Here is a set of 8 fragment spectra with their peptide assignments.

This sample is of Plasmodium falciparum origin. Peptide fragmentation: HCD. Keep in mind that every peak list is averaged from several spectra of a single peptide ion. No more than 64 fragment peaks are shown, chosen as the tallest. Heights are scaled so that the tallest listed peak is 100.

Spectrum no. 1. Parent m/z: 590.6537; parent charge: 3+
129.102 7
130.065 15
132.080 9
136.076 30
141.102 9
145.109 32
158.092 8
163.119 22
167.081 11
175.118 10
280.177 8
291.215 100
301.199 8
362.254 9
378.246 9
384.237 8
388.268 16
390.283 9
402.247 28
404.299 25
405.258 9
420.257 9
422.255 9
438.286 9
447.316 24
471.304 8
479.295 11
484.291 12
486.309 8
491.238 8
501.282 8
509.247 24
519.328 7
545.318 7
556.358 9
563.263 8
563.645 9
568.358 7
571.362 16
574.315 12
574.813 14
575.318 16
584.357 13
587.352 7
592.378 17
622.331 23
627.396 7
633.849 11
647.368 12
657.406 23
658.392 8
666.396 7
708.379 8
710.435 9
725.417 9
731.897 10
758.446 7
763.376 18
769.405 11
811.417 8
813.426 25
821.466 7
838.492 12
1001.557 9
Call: [iTRAQ4plex]-YSNIFYLYDRK[iTRAQ4plex] (almost certain, 99%)
Peaks accounted for: 136.08 -> immonium Y, 145.11 -> whole tag, 280.18 -> a1, 291.22 -> y1, 447.32 -> y2, 491.24 -> b3-H2O, 501.28 -> y6(2+), 509.25 -> b3, 545.32 -> y3-NH3, 574.81 -> y7(2+), 575.32 -> y7(2+) isotope, 622.33 -> b4, 708.38 -> y4-NH3, 725.42 -> y4, 731.90 -> y10(2+), 769.41 -> b5, 821.47 -> y5-NH3, 838.49 -> y5, 1001.56 -> y6

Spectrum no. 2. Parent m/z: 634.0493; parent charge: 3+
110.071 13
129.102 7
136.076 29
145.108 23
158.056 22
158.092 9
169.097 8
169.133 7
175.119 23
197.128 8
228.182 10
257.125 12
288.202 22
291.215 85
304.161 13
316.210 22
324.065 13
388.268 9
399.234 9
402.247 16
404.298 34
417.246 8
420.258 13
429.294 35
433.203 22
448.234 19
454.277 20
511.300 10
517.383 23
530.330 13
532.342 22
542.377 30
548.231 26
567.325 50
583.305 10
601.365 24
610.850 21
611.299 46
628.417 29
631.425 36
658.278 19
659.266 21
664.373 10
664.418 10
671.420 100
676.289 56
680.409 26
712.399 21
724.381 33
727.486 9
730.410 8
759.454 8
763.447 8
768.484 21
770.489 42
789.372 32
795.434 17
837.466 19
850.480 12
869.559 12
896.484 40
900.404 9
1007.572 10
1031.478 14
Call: [iTRAQ4plex]-TMAYLIPVVHNLIK[iTRAQ4plex] (almost certain, 99%)
Peaks accounted for: 110.07 -> immonium H, 136.08 -> immonium Y, 145.11 -> whole tag, 291.22 -> y1, 404.30 -> y2, 448.23 -> b3, 517.38 -> y3, 532.34 -> y8(2+), 583.31 -> a4, 611.30 -> b4, 631.43 -> y4, 724.38 -> b5, 768.48 -> y5, 837.47 -> b6

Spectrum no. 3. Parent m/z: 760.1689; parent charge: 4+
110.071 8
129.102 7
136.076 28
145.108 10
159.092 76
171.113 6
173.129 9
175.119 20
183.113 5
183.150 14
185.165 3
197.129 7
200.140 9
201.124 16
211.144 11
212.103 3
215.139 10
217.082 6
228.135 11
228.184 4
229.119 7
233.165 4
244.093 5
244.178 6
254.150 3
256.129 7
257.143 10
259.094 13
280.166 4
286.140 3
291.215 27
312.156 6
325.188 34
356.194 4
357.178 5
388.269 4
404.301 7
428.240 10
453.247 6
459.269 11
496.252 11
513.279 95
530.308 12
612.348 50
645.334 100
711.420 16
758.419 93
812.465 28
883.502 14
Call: [iTRAQ4plex]-VGSAADIPINISETDLSLLTATVVPPSGR (highly likely, 90%)
Peaks accounted for: 145.11 -> whole tag, 173.13 -> int. IS-CO, 175.12 -> y1, 183.11 -> int. IS-H2O, 183.15 -> int. IP-CO, 197.13 -> int. VP, 200.14 -> int. IN-CO, 201.12 -> int. IS, 211.14 -> int. IP, 215.14 -> int. LT, 217.08 -> int. SE, 228.14 -> int. IN, 229.12 -> int. DI, 244.18 -> b1, 257.14 -> y5(2+), 325.19 -> int. PIN, 459.27 -> b4, 496.25 -> y5-NH3, 513.28 -> y5, 530.31 -> b5, 612.35 -> y6, 645.33 -> b6, 711.42 -> y7, 758.42 -> b7, 812.47 -> y8, 883.50 -> y9

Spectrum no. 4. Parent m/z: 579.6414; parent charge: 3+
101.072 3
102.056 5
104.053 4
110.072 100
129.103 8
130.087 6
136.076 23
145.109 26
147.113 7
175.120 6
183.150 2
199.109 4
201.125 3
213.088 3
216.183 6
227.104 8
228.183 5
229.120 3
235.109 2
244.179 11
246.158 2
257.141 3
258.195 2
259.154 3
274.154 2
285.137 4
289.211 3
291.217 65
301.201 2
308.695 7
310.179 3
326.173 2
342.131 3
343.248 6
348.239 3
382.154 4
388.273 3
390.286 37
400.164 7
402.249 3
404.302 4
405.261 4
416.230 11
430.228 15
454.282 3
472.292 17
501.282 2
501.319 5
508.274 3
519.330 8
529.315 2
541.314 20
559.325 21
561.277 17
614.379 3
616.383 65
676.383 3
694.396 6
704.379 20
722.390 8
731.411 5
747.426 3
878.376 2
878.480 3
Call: [iTRAQ4plex]-VVESYHFDPEVK[iTRAQ4plex] (almost certain, 99%)
Peaks accounted for: 102.06 -> immonium E, 110.07 -> immonium H, 136.08 -> immonium Y, 145.11 -> whole tag, 199.11 -> int. PE-CO, 201.13 -> int. VE-CO, 213.09 -> int. DP, 216.18 -> a1, 227.10 -> int. PE, 229.12 -> int. VE, 244.18 -> b1, 257.14 -> int. HF-CO, 285.14 -> int. HF, 291.22 -> y1, 308.70 -> y4(2+), 326.17 -> int. PEV, 342.13 -> int. DPE, 343.25 -> b2, 390.29 -> y2, 400.16 -> int. HFD, 430.23 -> b6(2+), 454.28 -> b3-H2O, 472.29 -> b3, 501.32 -> y3-H2O, 508.27 -> y7(2+), 519.33 -> y3, 541.31 -> b4-H2O, 559.33 -> b4, 561.28 -> b8(2+), 616.38 -> y4, 694.40 -> a5, 704.38 -> b5-H2O, 722.39 -> b5, 731.41 -> y5, 878.48 -> y6

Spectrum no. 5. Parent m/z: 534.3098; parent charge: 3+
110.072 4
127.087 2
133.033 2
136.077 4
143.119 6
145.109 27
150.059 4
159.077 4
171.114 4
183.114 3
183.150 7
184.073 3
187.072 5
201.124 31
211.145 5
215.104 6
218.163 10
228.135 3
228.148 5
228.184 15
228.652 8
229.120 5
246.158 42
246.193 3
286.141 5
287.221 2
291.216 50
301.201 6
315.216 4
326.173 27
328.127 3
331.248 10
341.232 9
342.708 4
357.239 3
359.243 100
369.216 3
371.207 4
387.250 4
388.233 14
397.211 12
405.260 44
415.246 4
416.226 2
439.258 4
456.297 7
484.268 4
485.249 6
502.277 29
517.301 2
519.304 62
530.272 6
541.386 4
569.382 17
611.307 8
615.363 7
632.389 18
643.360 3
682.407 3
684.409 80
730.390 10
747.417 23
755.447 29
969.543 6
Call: [iTRAQ4plex]-TIPLDAVDINNK[iTRAQ4plex] (almost certain, 99%)
Peaks accounted for: 143.12 -> int. AV-CO, 145.11 -> whole tag, 159.08 -> int. DA-CO, 171.11 -> int. AV, 183.15 -> int. IP-CO, 187.07 -> int. DA, 201.12 -> int. LD-CO, 211.15 -> int. IP, 215.10 -> int. VD, 218.16 -> a1, 228.14 -> int. IN, 229.12 -> int. LD, 246.16 -> b1, 286.14 -> int. DAV, 291.22 -> y1, 326.17 -> int. PLD, 331.25 -> a2, 341.23 -> b2-H2O, 359.24 -> b2, 387.25 -> y2-H2O, 388.23 -> y2-NH3, 397.21 -> int. PLDA, 405.26 -> y2, 439.26 -> int. IPLD, 456.30 -> b3, 502.28 -> y3-NH3, 519.30 -> y3, 541.39 -> a4, 569.38 -> b4, 611.31 -> int. PLDAVD, 615.36 -> y4-NH3, 632.39 -> y4, 684.41 -> b5, 730.39 -> y5-NH3, 747.42 -> y5, 755.45 -> b6, 969.54 -> b8

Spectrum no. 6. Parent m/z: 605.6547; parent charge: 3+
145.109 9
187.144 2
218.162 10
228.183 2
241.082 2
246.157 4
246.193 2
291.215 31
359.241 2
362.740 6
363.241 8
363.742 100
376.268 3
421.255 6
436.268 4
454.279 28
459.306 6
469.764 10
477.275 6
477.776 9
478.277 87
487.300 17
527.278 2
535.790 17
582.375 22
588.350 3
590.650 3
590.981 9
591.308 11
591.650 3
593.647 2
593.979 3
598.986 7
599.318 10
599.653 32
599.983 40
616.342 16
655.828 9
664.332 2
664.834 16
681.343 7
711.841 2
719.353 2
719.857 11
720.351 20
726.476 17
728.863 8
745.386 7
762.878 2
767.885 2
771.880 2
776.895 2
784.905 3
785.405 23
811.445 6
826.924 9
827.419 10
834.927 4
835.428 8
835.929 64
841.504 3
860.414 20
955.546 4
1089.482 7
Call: [iTRAQ4plex]-TLQEEDNDK[iTRAQ4plex]YK[iTRAQ4plex] (almost certain, 99%)
Peaks accounted for: 145.11 -> whole tag, 218.16 -> a1, 246.16 -> b1, 291.22 -> y1, 359.24 -> b2, 363.74 -> y3(2+), 421.26 -> y4(2+), 436.27 -> y2-H2O, 454.28 -> y2, 459.31 -> a3, 469.76 -> y5-NH3(2+), 478.28 -> y5(2+), 487.30 -> b3, 527.28 -> y6-NH3(2+), 535.79 -> y6(2+), 588.35 -> a4, 591.31 -> y7-H2O(2+), 599.32 -> b4-NH3, 599.65 -> p-H2O(3+), 599.98 -> p-NH3(3+), 616.34 -> b4, 655.83 -> y8-H2O(2+), 664.83 -> y8(2+), 681.34 -> b9(2+), 719.86 -> y9-H2O(2+), 720.35 -> y9-NH3(2+), 726.48 -> y3, 728.86 -> y9(2+), 745.39 -> b5, 762.88 -> b10(2+), 776.90 -> y10-NH3(2+), 785.41 -> y10(2+), 841.50 -> y4, 860.41 -> b6, 955.55 -> y5, 1089.48 -> b8

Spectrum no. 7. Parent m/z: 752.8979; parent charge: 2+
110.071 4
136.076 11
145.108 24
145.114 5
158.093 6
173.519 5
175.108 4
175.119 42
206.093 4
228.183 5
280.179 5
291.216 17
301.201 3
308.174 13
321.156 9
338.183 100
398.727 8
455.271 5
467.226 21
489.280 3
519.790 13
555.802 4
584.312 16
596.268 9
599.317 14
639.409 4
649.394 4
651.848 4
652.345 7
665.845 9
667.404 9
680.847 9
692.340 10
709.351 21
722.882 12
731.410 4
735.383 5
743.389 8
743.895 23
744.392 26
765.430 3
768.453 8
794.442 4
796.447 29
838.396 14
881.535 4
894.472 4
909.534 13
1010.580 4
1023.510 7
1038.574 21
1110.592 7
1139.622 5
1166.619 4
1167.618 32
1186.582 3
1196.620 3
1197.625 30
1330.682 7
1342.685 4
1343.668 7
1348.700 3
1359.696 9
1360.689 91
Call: [iTRAQ4plex]-YSK[iTRAQ4plex]EIEEYR (almost certain, 99%)
Peaks accounted for: 136.08 -> immonium Y, 145.11 -> whole tag, 158.09 -> y1-NH3, 175.12 -> y1, 280.18 -> a1, 308.17 -> b1, 321.16 -> y2-NH3, 338.18 -> y2, 398.73 -> b4(2+), 455.27 -> b5(2+), 467.23 -> y3, 489.28 -> int. SK[iTRAQ4plex]E, 519.79 -> b6(2+), 555.80 -> y7(2+), 584.31 -> b7(2+), 596.27 -> y4, 599.32 -> y8(2+), 639.41 -> a3, 649.39 -> b3-H2O, 665.85 -> b8(2+), 667.40 -> b3, 709.35 -> y5, 743.90 -> p-H2O(2+), 744.39 -> p-NH3(2+), 768.45 -> a4, 796.45 -> b4, 838.40 -> y6, 881.54 -> a5, 909.53 -> b5, 1010.58 -> a6, 1038.57 -> b6, 1110.59 -> y7, 1139.62 -> a7, 1167.62 -> b7, 1197.63 -> y8, 1330.68 -> b8

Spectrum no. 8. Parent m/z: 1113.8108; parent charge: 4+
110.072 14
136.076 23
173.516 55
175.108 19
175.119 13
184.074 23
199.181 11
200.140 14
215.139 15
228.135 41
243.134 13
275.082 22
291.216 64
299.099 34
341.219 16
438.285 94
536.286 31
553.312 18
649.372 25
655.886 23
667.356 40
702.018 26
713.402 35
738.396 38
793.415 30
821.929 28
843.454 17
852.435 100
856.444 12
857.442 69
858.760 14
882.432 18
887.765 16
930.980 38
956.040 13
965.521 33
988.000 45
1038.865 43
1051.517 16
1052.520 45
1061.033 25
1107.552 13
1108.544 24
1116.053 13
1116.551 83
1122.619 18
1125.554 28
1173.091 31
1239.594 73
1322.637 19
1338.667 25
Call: [iTRAQ4plex]-VYELFEK[iTRAQ4plex]LDC[Carbamidomethyl]GAFNEQINDSLLNLVNC[Carbamidomethyl]INANDFK[iTRAQ4plex] (almost certain, 99%)
Peaks accounted for: 136.08 -> immonium Y, 200.14 -> int. IN-CO, 215.14 -> int. EL-CO, 228.14 -> int. IN, 243.13 -> int. EL, 275.08 -> int. NC[Carbamidomethyl], 291.22 -> y1, 341.22 -> int. LLN, 438.29 -> y2, 536.29 -> b3, 553.31 -> y3, 649.37 -> b4, 655.89 -> b8(2+), 667.36 -> y4, 713.40 -> b9(2+), 738.40 -> y5, 793.42 -> b10(2+), 821.93 -> b11(2+), 852.44 -> y6, 857.44 -> b12(2+), 930.98 -> b13(2+), 965.52 -> y7, 988.00 -> b14(2+), 1052.52 -> b15(2+), 1107.55 -> y8-H2O, 1116.55 -> b16(2+), 1125.55 -> y8, 1173.09 -> b17(2+), 1239.59 -> y9, 1322.64 -> b20-NH3(2+), 1338.67 -> y10